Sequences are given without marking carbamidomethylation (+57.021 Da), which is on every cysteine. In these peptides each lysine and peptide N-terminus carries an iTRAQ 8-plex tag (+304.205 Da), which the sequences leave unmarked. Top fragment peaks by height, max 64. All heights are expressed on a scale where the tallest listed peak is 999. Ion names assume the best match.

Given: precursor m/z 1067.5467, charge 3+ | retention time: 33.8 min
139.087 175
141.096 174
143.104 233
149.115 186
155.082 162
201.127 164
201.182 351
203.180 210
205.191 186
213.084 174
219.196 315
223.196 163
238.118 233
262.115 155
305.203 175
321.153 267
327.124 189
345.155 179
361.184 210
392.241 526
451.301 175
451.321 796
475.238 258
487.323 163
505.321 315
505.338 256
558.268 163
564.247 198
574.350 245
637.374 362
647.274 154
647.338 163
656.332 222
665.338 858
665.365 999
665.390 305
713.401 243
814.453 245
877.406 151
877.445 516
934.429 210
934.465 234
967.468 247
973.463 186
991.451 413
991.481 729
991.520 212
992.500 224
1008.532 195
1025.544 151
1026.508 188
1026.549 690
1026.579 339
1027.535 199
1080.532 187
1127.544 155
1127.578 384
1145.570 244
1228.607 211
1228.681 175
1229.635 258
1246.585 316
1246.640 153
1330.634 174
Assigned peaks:
m/z 451.321: y1
m/z 713.401: y3
m/z 814.453: y4
m/z 1026.549: y6
m/z 1127.578: y7
m/z 392.241: b1
m/z 505.321: b2
m/z 665.365: b3
m/z 877.445: b5
m/z 934.465: b6
m/z 991.481: b7
m/z 1145.570: b9
m/z 1246.585: b10
m/z 1008.532: y6-H2O
m/z 487.323: b2-H2O
m/z 647.338: b3-H2O
m/z 973.463: b7-H2O
m/z 1127.544: b9-H2O
m/z 1228.607: b10-H2O
m/z 1330.634: b11-NH3
m/z 637.374: a3
m/z 155.082: int. GP
Proposed peptide: SLCPN[Deamidated]GGPGTTVANLDLTTPDTFDK, 0.98
Error: +0.4 ppm | Backbone bonds with an ion: 13 of 24 | Residues whose order the peaks leave open: P4-N5, P8-G9, T11-T18, P20-D21, F23-D24

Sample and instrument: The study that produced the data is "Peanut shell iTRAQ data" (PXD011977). The specimen is from Arachis hypogaea. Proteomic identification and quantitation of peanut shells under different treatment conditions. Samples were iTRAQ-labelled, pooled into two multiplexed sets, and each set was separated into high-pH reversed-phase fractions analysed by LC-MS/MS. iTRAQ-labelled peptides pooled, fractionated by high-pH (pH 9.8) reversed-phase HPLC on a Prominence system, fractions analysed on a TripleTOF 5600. Conditions of this sample: run type: fraction series; material: shell; extract: high-pH reversed-phase peptide fraction; itraq channels: mixed treatment conditions. Digest: trypsin. Source instrument: TripleTOF 5600.